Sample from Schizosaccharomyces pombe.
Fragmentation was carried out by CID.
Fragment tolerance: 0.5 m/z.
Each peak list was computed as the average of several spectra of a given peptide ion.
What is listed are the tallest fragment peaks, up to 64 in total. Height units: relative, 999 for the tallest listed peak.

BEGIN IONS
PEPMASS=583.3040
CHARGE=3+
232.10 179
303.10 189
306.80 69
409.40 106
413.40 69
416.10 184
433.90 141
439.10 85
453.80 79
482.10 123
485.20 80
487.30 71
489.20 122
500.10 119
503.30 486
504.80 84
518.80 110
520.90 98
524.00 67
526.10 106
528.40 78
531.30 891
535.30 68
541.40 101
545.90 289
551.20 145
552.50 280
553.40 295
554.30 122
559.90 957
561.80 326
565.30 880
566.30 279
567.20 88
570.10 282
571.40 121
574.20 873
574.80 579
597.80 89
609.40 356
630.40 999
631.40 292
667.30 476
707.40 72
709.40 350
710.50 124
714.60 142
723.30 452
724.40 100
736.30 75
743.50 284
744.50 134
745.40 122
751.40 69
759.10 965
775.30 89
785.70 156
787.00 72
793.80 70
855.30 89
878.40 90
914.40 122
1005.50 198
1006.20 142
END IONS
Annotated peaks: 232.10 [y2 +GR], 303.10 [y3 +A], 531.30 [y5 +DL], 630.40 [y6 +V], 743.50 [y7 +L], 545.90 [y16+++], 453.80 [b9++], 1005.50 [b10 +V], 503.30 [b10++], 559.90 [b11++ +L], 609.40 [b12++ +V], 667.30 [b13++ +D], 723.30 [b14++ +L], 759.10 [b15++ +A], 751.40 [y15-H2O++], 714.60 [b14-H2O++], 631.40 [y6 iso1], 744.50 [y7 iso1]
Putative IDs:
#1 LDAHPGGEEVLVDLAGR	99%
Mods: none | Formula: C75H122N22O26 | Monoisotopic mass: 1746.8901 Da | Intensity explained: 48% | Bond coverage: 8 of 16 | Species: Schizosaccharomyces pombe